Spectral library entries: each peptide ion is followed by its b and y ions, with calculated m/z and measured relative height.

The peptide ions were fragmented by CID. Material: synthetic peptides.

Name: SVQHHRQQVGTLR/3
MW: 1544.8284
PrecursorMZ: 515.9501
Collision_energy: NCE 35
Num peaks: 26
175.12 3 y1
187.11 5 b2
195.13 1 y3(2+)
273.17 1 y5(2+)
295.15 1 b5(2+)
315.17 3 b3
337.20 1 y6(2+)
373.20 11 b6(2+)
437.23 5 b7(2+)
446.27 13 y4
452.23 14 b4
479.28 43 y8(2+)
501.25 30 b8(2+)
545.34 8 y5
547.81 100 y9(2+)
550.79 7 b9(2+)
579.30 4 b10(2+)
589.28 12 b5
616.34 40 y10(2+)
629.82 1 b11(2+)
673.40 10 y6
680.37 55 y11(2+)
686.37 13 b12(2+)
745.39 2 b6
801.46 7 y7
1157.59 1 b10

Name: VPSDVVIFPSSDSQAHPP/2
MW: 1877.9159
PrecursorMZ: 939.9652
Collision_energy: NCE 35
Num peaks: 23
399.19 10 b4
463.20 4 y9(2+)
498.26 17 b5
511.73 6 y10(2+)
549.28 1 y5
585.26 9 y11(2+)
597.32 15 b6
636.31 9 y6
641.81 2 y12(2+)
710.41 97 b7
833.91 16 b16(2+)
838.37 12 y8
857.48 54 b8
882.43 48 b17(2+)
890.43 4 y17(2+)
925.40 12 y9
1022.45 100 y10
1041.56 2 b10
1169.52 50 y11
1282.61 18 y12
1381.67 18 y13
1480.74 1 y14
1666.81 5 b16

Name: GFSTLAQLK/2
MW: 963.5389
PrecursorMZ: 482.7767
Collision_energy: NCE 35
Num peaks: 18
147.11 8 y1
205.10 27 b2
260.20 16 y2
286.69 1 y5(2+)
292.13 14 b3
337.22 1 y6(2+)
380.73 11 y7(2+)
388.26 25 y3
393.18 8 b4
454.27 7 y8(2+)
459.29 100 y4
506.26 54 b5
572.38 29 y5
577.30 15 b6
673.42 26 y6
705.36 8 b7
760.46 98 y7
818.44 13 b8

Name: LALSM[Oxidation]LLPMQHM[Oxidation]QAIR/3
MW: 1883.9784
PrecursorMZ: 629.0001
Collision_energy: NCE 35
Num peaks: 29
180.12 1 y3(2+)
185.13 3 b2
244.15 2 y4(2+)
288.20 2 y2
298.21 5 b3
359.24 16 y3
385.24 9 b4
386.20 3 y6(2+)
450.23 2 y7(2+)
487.30 2 y4
532.28 5 b5
564.28 49 y9(2+)
634.33 2 y5
645.36 5 b6
677.36 17 y11(2+)
699.85 2 b12(2+)
750.88 42 y12(2+)
758.45 7 b7
771.39 5 y6
794.39 100 y13(2+)
799.40 3 b14(2+)
850.94 68 y14(2+)
855.50 2 b8
886.45 6 y15(2+)
899.45 3 y7
986.54 1 b9
1030.49 1 y8
1114.60 1 b10
1127.54 2 y9

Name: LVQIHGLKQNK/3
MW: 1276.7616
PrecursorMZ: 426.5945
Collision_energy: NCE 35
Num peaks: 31
131.08 1 y2(2+)
147.11 1 y1
195.11 1 y3(2+)
213.16 13 b2
259.16 1 y4(2+)
261.16 1 y2
296.18 1 b5(2+)
315.70 1 y5(2+)
324.70 1 b6(2+)
341.22 2 b3
344.21 3 y6(2+)
381.24 1 b7(2+)
389.21 5 y3
412.74 6 y7(2+)
445.28 1 b8(2+)
454.30 1 b4
469.28 19 y8(2+)
509.31 1 b9(2+)
517.31 2 y4
533.31 100 y9(2+)
566.34 2 b10(2+)
582.85 29 y10(2+)
591.36 1 b5
630.39 1 y5
648.38 1 b6
687.41 2 y6
761.47 1 b7
824.47 1 y7
889.56 1 b8
937.56 1 y8
1017.62 1 b9

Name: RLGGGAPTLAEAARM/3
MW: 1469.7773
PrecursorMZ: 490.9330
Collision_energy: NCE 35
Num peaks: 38
150.06 6 y1
189.10 1 y3(2+)
221.13 1 b5(2+)
224.62 1 y4(2+)
256.65 1 b6(2+)
270.19 1 b2
289.14 3 y5(2+)
305.18 2 b7(2+)
306.16 13 y2
324.66 11 y6(2+)
327.21 1 b3
355.70 5 b8(2+)
377.20 28 y3
381.20 5 y7(2+)
384.24 1 b4
412.24 17 b9(2+)
431.73 1 y8(2+)
441.26 60 b5
447.76 81 b10(2+)
448.23 81 y4
480.25 7 y9(2+)
512.28 48 b11(2+)
512.29 48 b6
515.77 1 y10(2+)
544.28 1 y11(2+)
547.80 35 b12(2+)
577.28 36 y5
583.32 31 b13(2+)
601.30 2 y13(2+)
609.35 1 b7
648.31 28 y6
661.37 100 b14(2+)
710.39 5 b8
761.40 2 y7
823.48 7 b9
862.45 1 y8
894.52 2 b10
959.50 1 y9

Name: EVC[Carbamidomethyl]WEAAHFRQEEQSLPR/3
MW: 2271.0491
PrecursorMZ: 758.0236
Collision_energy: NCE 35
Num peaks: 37
229.12 1 b2
272.17 4 y2
300.68 1 y5(2+)
365.20 1 y6(2+)
385.26 2 y3
389.15 4 b3
472.29 4 y4
493.75 1 y8(2+)
571.80 26 y9(2+)
575.23 2 b4
600.35 11 y5
643.79 6 b10(2+)
645.33 58 y10(2+)
704.27 5 b5
707.82 4 b11(2+)
713.86 65 y11(2+)
729.39 11 y6
749.38 43 y12(2+)
772.34 3 b12(2+)
775.31 2 b6
784.90 88 y13(2+)
836.86 7 b13(2+)
846.35 2 b7
849.42 83 y14(2+)
858.43 3 y7
900.89 1 b14(2+)
942.46 100 y15(2+)
944.41 3 b15(2+)
983.40 9 b8
986.49 7 y8
1000.95 2 b16(2+)
1022.48 85 y16(2+)
1130.47 3 b9
1142.59 1 y9
1286.57 1 b10
1426.72 1 y11
1543.67 1 b12